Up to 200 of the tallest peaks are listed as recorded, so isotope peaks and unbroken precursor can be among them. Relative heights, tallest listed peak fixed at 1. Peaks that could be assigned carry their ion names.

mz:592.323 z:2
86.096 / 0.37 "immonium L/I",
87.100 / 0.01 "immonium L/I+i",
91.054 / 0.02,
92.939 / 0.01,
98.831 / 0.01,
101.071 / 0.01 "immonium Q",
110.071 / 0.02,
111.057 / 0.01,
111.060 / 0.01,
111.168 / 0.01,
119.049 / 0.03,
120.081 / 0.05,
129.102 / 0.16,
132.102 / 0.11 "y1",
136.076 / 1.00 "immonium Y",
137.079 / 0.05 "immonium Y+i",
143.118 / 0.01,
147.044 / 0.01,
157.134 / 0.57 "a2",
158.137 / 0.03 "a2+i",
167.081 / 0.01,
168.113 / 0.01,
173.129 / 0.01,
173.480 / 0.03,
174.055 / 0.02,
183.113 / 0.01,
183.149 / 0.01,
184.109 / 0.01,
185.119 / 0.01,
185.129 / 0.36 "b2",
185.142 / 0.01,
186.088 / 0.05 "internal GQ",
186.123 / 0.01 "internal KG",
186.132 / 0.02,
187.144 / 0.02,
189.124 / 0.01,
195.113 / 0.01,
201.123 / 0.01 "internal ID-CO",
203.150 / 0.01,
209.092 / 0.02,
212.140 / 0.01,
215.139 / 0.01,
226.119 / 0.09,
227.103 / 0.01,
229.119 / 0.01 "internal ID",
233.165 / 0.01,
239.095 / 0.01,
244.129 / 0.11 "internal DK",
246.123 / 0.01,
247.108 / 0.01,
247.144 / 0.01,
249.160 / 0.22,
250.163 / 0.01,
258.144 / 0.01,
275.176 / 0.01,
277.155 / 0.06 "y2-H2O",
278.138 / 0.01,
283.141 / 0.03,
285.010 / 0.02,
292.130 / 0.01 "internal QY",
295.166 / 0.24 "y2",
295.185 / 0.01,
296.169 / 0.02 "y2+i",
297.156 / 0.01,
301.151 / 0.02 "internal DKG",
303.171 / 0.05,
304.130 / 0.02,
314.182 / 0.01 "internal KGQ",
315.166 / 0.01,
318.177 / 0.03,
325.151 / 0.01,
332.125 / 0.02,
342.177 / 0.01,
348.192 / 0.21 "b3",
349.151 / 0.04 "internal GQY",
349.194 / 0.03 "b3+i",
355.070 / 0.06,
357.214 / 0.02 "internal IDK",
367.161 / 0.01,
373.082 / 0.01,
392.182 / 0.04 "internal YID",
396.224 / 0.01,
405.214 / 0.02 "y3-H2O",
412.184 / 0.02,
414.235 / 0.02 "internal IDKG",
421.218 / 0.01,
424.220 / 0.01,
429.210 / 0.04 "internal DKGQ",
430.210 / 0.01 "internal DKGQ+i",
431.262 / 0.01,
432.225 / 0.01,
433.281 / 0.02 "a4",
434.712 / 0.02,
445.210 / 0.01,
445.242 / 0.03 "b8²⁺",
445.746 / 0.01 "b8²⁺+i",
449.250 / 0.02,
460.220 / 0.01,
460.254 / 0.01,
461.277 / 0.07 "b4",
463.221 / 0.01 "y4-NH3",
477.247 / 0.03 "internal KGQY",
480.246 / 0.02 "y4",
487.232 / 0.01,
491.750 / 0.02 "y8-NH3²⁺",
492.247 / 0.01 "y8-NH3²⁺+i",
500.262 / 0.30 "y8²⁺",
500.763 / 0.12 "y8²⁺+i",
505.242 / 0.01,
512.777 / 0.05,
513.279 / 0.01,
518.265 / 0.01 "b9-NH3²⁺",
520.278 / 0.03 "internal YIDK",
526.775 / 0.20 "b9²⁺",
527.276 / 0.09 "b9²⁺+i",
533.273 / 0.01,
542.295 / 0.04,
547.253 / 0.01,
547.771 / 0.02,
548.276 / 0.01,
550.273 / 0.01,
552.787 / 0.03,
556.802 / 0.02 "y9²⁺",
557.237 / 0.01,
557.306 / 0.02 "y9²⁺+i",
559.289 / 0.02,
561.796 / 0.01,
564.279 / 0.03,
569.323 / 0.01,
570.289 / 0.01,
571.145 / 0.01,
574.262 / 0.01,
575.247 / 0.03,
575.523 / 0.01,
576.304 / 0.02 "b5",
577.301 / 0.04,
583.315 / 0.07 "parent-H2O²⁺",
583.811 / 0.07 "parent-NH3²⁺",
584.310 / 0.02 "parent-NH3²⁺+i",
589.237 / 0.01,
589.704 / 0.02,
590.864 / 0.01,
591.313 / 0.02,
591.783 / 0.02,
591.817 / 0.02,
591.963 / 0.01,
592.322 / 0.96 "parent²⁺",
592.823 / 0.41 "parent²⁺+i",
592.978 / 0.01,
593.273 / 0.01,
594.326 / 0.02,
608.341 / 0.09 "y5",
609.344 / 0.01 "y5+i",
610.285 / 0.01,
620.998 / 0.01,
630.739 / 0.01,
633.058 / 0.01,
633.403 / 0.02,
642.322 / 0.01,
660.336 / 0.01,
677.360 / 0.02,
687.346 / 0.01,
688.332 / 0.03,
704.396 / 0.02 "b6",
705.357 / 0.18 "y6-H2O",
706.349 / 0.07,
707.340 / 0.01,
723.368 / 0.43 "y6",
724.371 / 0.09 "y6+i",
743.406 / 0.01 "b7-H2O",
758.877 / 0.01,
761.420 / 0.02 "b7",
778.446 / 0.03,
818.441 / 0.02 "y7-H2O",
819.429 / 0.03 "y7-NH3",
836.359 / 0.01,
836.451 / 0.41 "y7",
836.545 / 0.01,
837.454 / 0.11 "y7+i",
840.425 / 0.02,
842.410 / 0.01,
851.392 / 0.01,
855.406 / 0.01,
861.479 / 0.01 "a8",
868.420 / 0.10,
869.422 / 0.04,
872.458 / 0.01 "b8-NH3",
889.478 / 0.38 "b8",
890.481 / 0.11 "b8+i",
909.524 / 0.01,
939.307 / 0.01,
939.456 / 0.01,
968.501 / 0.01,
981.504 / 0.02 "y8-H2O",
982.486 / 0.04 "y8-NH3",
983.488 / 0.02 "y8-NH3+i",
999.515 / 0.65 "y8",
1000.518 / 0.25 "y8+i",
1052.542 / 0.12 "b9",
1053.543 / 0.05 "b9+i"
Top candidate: ALYIDKGQYL (99%)
Mods: none
Calculated monoisotopic mass: 1182.6285 Da
Share of listed intensity explained: 79%
Measured neutral mass: 1182.631 Da
Residues whose order the peaks leave open: none

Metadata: The sample is from Homo sapiens. Recorded for this sample: run type: fraction series; strain: SK-N-MC expressing HLA-A*02:01; material: cells; health: Ewing sarcoma; treatment: interferon gamma; dose: 100 IU/mL; time: 24 h; extract: HLA class I peptides (bb7.2 immunoprecipitation); fraction: 1. The peptides were measured without protease digestion. Data were collected with HCD fragmentation on Orbitrap Fusion.